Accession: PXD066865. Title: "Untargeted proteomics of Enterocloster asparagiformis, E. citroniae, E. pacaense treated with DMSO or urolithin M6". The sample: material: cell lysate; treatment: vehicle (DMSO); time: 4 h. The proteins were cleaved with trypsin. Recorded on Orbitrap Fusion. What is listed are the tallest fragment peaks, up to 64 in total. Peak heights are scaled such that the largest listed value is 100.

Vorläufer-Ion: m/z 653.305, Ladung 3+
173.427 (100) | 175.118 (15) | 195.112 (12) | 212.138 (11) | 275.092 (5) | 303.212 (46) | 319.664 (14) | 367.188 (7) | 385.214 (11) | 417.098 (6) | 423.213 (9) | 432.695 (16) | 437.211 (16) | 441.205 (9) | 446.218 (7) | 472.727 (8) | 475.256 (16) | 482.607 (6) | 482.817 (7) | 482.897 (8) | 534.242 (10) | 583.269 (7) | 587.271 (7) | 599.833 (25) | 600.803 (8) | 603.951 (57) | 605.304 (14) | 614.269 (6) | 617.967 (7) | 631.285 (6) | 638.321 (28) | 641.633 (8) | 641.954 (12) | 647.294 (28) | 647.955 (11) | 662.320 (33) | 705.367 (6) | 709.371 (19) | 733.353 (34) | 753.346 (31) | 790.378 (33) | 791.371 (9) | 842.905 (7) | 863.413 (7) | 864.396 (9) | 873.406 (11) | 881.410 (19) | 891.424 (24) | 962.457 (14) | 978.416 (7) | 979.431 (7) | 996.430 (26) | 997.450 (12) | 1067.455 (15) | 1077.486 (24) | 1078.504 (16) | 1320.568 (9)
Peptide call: RIDGYGAGTADQDYGDKR 99%
Theoretical neutral mass: 1956.8926 Da
Matched intensity: 57%
Bonds covered: 13 of 17
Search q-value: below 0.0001
Precursor neutral mass: 1956.893 Da
What each peak is:
y1+ 175.12
y2+ 303.21
y5++ 319.66
b7++ 367.19
b3+ 385.21
y7-NH3++ 432.70
b9-H2O++ 437.21
y7++ 441.21
b9++ 446.22
b10-H2O++ 472.73
y4+ 475.26
y9++ 534.24
b5+ 605.30
y5+ 638.32
precursor-H2O+++ 647.29
b6+ 662.32
a7+ 705.37
b7+ 733.35
y6+ 753.35
b8+ 790.38
b9-H2O+ 873.41
y7+ 881.41
b9+ 891.42
b10+ 962.46
y8-H2O+ 978.42
y8+ 996.43
y9+ 1067.46
b11+ 1077.49
b13+ 1320.57